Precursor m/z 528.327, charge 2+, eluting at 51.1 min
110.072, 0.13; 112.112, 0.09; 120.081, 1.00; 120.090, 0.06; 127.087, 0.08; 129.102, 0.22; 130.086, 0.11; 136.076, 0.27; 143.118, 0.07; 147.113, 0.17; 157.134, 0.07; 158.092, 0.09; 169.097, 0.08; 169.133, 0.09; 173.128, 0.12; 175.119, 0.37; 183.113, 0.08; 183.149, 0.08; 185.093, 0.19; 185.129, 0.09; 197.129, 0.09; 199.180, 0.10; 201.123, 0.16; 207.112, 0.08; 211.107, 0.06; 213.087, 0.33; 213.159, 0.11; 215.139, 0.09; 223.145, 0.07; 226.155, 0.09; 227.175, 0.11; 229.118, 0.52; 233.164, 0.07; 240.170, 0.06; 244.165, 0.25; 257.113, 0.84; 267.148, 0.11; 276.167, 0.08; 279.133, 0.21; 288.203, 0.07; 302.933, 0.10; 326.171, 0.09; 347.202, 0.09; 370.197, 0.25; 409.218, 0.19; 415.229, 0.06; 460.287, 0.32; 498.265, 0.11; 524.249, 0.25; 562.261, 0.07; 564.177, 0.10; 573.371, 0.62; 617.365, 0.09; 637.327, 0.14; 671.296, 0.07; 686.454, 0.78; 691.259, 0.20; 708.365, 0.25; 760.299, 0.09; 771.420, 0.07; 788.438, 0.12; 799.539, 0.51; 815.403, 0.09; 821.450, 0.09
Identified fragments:
257.113,b2
686.454,y6
573.371,y5
229.118,a2
799.539,y7
175.119,y1
460.287,y4
370.197,b3
347.202,y3
158.092,y1-NH3
276.167,y2
Proposed peptide: [+26.0157]-TEIIILATR (confidence 75%)
Observed mass: 1054.639 Da

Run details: The sample was taken from Homo sapiens. Sample conditions: extract: 3-10 kDa ultrafiltration fraction. The enzyme used for digestion was trypsin. Run on Orbitrap Fusion Lumos, fragmented with HCD.